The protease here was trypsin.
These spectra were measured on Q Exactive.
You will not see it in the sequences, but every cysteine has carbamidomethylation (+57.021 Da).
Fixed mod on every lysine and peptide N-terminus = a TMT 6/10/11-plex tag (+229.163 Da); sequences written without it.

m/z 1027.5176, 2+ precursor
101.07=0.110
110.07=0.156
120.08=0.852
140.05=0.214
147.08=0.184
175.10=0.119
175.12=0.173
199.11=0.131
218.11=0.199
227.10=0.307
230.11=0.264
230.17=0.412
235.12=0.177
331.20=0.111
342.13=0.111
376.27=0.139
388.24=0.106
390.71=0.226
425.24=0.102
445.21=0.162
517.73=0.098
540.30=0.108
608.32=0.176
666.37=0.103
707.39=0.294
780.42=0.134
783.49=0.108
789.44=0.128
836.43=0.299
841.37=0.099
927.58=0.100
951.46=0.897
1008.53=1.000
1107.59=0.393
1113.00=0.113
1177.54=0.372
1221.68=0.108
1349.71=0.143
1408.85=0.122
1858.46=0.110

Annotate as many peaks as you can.
101.07: immonium Q
120.08: immonium F
147.08: y1
218.11: y2
230.17: tag ion
331.20: y3
342.13: internal-EDP
388.24: b2
445.21: internal-PEFA
608.32: b4
707.39: b5
836.43: b6
951.46: b7
1177.54: b9

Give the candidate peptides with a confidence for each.
ASYGVEDPEFAVTQLAQ, firm